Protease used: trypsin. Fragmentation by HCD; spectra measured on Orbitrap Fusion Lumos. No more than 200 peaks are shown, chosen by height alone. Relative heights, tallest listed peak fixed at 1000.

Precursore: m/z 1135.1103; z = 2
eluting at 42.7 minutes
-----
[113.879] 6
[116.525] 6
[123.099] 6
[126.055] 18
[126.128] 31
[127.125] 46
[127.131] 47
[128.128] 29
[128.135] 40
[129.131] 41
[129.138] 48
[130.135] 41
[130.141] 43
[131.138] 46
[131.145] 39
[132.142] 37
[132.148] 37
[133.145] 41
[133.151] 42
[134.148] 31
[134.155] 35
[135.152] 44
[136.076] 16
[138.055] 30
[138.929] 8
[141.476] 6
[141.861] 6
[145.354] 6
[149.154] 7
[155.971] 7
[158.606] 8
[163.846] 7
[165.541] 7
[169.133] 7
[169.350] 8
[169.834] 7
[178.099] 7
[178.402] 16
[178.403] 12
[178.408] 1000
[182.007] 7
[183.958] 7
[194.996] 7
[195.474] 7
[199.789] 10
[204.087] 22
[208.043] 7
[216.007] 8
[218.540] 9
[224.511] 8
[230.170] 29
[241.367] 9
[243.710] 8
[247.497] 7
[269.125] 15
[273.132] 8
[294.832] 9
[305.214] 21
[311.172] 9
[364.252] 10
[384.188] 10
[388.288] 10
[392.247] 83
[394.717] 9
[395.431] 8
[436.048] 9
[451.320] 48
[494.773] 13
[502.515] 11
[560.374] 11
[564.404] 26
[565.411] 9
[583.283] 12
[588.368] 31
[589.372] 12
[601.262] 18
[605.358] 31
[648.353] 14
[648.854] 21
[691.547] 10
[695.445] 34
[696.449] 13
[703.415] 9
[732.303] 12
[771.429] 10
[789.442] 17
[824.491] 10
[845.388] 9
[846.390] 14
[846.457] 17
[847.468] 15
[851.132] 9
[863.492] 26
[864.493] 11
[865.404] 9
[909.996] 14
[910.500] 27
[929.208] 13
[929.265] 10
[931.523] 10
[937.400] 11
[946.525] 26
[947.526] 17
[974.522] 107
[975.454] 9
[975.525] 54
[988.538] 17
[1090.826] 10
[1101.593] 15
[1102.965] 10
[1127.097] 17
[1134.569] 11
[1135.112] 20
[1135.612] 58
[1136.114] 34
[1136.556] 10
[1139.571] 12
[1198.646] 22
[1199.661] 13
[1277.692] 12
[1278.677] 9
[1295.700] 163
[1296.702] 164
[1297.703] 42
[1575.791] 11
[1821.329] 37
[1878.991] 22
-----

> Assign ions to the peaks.
ion	m/z
y1 +K[+304.2071]	451.320
y2 +L	564.404
y3 +M	695.445
y4 +E	824.491
y6 +NY	1101.593
y7 +P	1198.646
y8 +P	1295.700
y8++	648.353
b1 +[+304.2071]-S	392.247
b3 +PV	588.368
b5 +NS	789.442
b6 +G	846.457
b7 +Q	974.522
y8-H2O	1277.692
y8-NH3	1278.677
b5-H2O	771.429
a1	364.252
a3	560.374
a7	946.525
prec++	1135.112
int PVN	311.172
int PVNSGQ	583.283
int PPNYE	601.262
int PPNYEM	732.303
Imm-Y	136.076
whole tag	305.214
reporter	126.128
reporter	127.125
reporter	127.131
reporter	128.128
reporter	128.135
reporter	129.131
reporter	129.138
reporter	130.135
reporter	130.141
reporter	131.138
reporter	131.145
reporter	132.142
reporter	132.148
reporter	133.145
reporter	133.151
reporter	134.148
reporter	134.155
reporter	135.152
y2 isotope	565.411
b3 isotope	589.372
y8++ isotope	648.854
y3 isotope	696.449
b6 isotope	847.468
a7 isotope	947.526
b7 isotope	975.525
y8 isotope	1296.702
y8 2nd isotope	1297.703

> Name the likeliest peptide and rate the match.
[+304.2071]-SPVNSGQPPNYEMLK[+304.2071]
How sure: 99%

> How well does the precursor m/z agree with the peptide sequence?
m/z calculated: 1135.1108. Resulting error: -0.4 ppm.

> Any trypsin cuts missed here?
It has none.